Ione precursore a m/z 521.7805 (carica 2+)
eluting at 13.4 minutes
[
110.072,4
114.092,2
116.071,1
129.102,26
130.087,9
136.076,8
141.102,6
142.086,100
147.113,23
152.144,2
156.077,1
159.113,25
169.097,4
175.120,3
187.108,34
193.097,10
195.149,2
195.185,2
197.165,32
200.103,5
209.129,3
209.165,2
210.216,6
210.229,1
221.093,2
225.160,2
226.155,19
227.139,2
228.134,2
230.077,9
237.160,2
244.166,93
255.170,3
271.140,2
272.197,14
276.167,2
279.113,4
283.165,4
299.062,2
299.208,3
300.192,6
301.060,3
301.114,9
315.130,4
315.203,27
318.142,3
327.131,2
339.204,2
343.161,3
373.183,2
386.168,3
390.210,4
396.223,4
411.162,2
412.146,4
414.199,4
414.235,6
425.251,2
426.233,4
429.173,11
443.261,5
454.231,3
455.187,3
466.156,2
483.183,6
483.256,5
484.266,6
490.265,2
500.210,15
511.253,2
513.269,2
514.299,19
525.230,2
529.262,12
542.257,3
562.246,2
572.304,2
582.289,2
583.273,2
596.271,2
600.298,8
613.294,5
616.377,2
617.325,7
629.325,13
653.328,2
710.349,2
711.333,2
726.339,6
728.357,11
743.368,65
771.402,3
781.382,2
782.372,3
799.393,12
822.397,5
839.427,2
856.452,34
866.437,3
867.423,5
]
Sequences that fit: {"K[+58.0055]LNDAQAPK": "70%", "something else": "30%"}
What each peak is: [(244.166, "y2"), (743.368, "y7"), (856.452, "y8"), (315.203, "y3"), (129.102, "y1-H2O"), (159.113, "a1"), (147.113, "y1"), (226.155, "y2-H2O"), (514.299, "y5"), (272.197, "a2"), (629.325, "y6"), (529.262, "b4"), (799.393, "b7"), (429.173, "int(NDAQ)"), (728.357, "b6"), (130.087, "y1-NH3"), (301.114, "int(NDA)"), (230.077, "int(ND)"), (600.298, "b5"), (726.339, "y7-NH3"), (141.102, "int(AP-CO)"), (300.192, "b2"), (414.235, "b3"), (443.261, "y4"), (200.103, "int(AQ)"), (169.097, "int(AP)"), (283.165, "b2-NH3"), (414.199, "int(LNDA)"), (315.130, "int(DAQ)"), (426.233, "y4-NH3"), (396.223, "b3-H2O"), (343.161, "int(LND)"), (386.168, "int(DAQA)"), (771.402, "a7"), (782.372, "b7-NH3"), (513.269, "parent-NH3++"), (839.427, "y8-NH3"), (425.251, "y4-H2O"), (572.304, "a5"), (511.253, "b4-H2O"), (271.140, "int(AQA)"), (711.333, "b6-NH3"), (582.289, "b5-H2O"), (228.134, "int(LN)"), (710.349, "b6-H2O"), (227.139, "y2-NH3"), (781.382, "b7-H2O"), (583.273, "b5-NH3")]

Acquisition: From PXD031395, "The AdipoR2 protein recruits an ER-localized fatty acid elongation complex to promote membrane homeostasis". The study covers Caenorhabditis elegans and Homo sapiens. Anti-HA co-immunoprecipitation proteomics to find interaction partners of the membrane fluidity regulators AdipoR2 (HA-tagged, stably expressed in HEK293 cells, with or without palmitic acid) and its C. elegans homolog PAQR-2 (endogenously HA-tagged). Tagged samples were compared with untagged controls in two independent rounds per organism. Sample details: strain: HEK293; material: cells; extract: anti-HA immunoprecipitate; method: Q Exactive HF, HCD. enzyme=trypsin. Fragmentation was done with HCD.